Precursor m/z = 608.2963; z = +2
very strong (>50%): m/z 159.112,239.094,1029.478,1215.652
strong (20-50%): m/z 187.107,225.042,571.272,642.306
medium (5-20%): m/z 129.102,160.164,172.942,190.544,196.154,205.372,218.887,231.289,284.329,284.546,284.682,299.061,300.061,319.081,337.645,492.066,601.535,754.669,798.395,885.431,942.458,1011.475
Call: SVSGSGVASSYSK
Estimated confidence: confident
Other candidates: none in contention
Mods: none | Molecular formula: C50H82N14O21 | Theoretical neutral mass: 1214.5779 Da | Mass error: +0.1 ppm | Bonds covered: 6 of 12 | Residues the ladder does not order: S1-V2, G6-V7, S9-K13
Ion assignments:
- y1-H2O, 129.102
- a2, 159.112
- b2, 187.107
- y5, 571.272
- y6, 642.306
- y8, 798.395
- y9, 885.431
- y10, 942.458
- y11-H2O, 1011.475
- y11, 1029.478

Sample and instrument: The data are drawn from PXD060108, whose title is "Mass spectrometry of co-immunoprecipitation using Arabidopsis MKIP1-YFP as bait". The sample under study is from Arabidopsis thaliana. The sample: strain: Col-0; extract: anti-YFP co-immunoprecipitate. Peptides were generated by digestion with trypsin. Source instrument: Q Exactive. Multiply charged fragments may be listed at their singly charged m/z, since the data were charge-deconvoluted.